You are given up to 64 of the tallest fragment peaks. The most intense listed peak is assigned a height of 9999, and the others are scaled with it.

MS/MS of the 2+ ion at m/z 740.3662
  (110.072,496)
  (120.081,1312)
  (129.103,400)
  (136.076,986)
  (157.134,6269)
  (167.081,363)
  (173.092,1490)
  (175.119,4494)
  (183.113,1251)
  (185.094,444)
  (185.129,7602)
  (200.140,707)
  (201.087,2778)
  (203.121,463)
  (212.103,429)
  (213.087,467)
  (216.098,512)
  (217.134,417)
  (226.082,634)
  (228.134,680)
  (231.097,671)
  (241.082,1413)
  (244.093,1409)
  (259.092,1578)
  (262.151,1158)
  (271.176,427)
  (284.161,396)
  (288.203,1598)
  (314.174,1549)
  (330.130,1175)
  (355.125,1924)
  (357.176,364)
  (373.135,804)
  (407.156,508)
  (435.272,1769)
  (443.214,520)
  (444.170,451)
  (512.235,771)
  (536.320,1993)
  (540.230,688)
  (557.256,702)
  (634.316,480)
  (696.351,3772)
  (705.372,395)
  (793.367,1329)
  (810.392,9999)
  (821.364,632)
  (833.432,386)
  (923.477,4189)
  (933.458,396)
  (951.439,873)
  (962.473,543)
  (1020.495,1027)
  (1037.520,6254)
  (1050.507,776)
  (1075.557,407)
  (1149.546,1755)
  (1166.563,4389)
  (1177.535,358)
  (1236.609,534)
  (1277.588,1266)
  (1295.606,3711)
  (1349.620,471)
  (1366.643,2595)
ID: IAEENLNC[+57.0215]TFLR
Match confidence: 99%
Other contenders: none found
Modified residues: carbamidomethylation on C8 | Molecular formula: C63H102N18O21S | Theoretical neutral mass: 1478.7188 Da | Mass error: -0.6 ppm | Matched intensity: 86% | Backbone bonds with an ion: 11 of 11
Assignments: 120.081 [immonium F], 157.134 [a2], 173.092 [internal AE-28], 175.119 [y1], 185.129 [b2], 200.140 [internal NL-28], 201.087 [internal AE], 216.098 [internal EN-28], 226.082 [internal EN-18], 228.134 [internal NL], 231.097 [internal EE-28], 241.082 [internal EE-18], 244.093 [internal EN], 259.092 [internal EE], 271.176 [y2-17], 288.203 [y2], 314.174 [b3], 330.130 [internal AEE], 355.125 [internal EEN-18], 357.176 [internal ENL], 373.135 [internal EEN], 435.272 [y3], 443.214 [b4], 444.170 [internal AEEN], 536.320 [y4], 540.230 [b5-17], 557.256 [b5], 696.351 [y5], 793.367 [y6-17], 810.392 [y6], 923.477 [y7], 1020.495 [y8-17], 1037.520 [y8], 1149.546 [y9-17], 1166.563 [y9], 1277.588 [y10-18], 1295.606 [y10], 1349.620 [y11-17], 1366.643 [y11]

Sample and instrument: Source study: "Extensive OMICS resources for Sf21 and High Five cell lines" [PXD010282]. Species in the dataset: Spodoptera frugiperda and Trichoplusia ni. Proteins were digested with trypsin. Where isotope peaks gave a fragment's charge, it was converted to its singly charged m/z.